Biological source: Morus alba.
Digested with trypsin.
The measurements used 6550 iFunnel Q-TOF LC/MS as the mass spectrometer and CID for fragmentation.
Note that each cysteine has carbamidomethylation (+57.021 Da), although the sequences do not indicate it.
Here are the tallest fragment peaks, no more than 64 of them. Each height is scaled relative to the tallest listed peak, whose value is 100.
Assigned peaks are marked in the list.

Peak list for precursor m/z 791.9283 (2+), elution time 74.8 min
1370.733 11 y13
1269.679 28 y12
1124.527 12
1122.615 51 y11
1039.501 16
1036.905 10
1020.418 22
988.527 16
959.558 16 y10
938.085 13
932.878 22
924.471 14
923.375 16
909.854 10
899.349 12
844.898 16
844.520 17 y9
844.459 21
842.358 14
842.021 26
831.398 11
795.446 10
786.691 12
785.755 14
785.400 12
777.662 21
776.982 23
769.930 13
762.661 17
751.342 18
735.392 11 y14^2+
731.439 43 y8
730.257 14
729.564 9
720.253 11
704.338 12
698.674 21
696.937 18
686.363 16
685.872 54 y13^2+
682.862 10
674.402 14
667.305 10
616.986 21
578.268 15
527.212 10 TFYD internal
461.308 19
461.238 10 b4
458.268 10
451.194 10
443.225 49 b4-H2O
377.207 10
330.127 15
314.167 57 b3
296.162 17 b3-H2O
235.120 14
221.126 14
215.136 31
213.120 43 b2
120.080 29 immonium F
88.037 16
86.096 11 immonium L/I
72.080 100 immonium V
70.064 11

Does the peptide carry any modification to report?
Yes, it carries acetylation on the N-terminus.

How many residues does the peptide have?
15 residues long.

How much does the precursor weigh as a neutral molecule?
Computed: 1581.842 Da. Method: (m/z − 1.00728) × 2.

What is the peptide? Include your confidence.
[Acetyl]-AVTFYDLGSAAGLKK, probability 0.99